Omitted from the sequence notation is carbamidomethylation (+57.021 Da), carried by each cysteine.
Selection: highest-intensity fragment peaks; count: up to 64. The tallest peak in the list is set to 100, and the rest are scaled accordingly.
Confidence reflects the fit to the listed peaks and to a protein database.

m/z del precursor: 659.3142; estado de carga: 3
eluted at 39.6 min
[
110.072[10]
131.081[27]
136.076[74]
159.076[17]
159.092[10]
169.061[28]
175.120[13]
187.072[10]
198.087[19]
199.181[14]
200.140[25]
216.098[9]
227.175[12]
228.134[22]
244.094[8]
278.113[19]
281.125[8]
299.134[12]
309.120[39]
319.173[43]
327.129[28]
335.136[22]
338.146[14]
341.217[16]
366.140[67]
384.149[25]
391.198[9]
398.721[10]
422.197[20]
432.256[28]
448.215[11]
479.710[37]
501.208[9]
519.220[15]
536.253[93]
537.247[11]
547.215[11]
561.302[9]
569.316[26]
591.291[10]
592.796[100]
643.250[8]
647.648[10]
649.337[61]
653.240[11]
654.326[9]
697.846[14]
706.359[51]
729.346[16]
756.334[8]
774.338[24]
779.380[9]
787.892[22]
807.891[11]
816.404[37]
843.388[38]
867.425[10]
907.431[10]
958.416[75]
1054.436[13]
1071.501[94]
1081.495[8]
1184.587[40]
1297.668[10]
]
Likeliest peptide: EGGTGYNLLLDNCHLGSR 99%
Mods: only the fixed ones | Chemical formula: C82H130N26O29S | Precursor error: -0.5 ppm | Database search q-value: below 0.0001 | Precursor neutral mass: 1974.921 Da
Interpreted peaks: 110.072 -> immonium H | 136.076 -> immonium Y | 159.076 -> a2 | 169.061 -> b2-H2O | 175.120 -> y1 | 187.072 -> b2 | 199.181 -> int. LL-CO | 200.140 -> int. NL-CO | 216.098 -> a3 | 227.175 -> int. LL | 228.134 -> int. NL | 244.094 -> b3 | 278.113 -> int. YN | 319.173 -> y3 | 327.129 -> b4-H2O | 335.136 -> int. GYN | 341.217 -> int. NLL | 384.149 -> b5-H2O | 391.198 -> int. YNL | 422.197 -> y7^2 | 432.256 -> y4 | 479.710 -> y8^2 | 536.253 -> y9^2 | 547.215 -> b6-H2O | 569.316 -> y5 | 592.796 -> y10^2 | 649.337 -> y11^2 | 697.846 -> y12-NH3^2 | 706.359 -> y12^2 | 729.346 -> y6 | 774.338 -> b8-H2O | 779.380 -> y13-NH3^2 | 787.892 -> y13^2 | 807.891 -> y14-NH3^2 | 816.404 -> y14^2 | 843.388 -> y7 | 958.416 -> y8 | 1071.501 -> y9 | 1184.587 -> y10 | 1297.668 -> y11

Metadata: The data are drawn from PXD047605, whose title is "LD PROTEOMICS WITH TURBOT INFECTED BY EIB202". The sample was prepared from Scophthalmus maximus. Sample conditions: material: liver lipid droplets; time: 48 hours post-injection; treatment: PBS injection (control). Proteins were digested with trypsin. How were the spectra acquired? On Q Exactive HF, using HCD.